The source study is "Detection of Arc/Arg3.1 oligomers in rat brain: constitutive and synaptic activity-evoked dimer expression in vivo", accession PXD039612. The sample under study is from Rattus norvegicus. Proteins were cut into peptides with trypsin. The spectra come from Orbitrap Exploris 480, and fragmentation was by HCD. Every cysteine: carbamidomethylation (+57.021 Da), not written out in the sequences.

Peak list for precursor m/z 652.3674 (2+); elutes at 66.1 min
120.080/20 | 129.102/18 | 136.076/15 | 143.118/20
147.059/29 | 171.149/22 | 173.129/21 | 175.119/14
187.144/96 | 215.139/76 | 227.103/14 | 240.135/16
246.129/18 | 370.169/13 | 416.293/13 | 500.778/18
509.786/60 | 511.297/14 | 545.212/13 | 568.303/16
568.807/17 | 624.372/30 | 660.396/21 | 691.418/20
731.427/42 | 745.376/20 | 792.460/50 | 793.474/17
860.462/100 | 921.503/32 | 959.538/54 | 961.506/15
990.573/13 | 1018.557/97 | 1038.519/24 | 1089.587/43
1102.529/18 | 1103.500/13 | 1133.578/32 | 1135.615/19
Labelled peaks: 120.080 = F immonium, 129.102 = y1-H2O, 187.144 = a2, 215.139 = b2, 227.103 = int PE, 416.293 = y4, 500.778 = y9-H2O^2, 509.786 = y9^2, 691.418 = y6, 792.460 = y7, 921.503 = y8, 1018.557 = y9, 1089.587 = y10
Candidates, best first:
  TLAPETFQGLVK [99%]
Error: +1.5 ppm
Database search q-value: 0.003
Taxon: Rattus norvegicus
Neutral mass: 1302.720 Da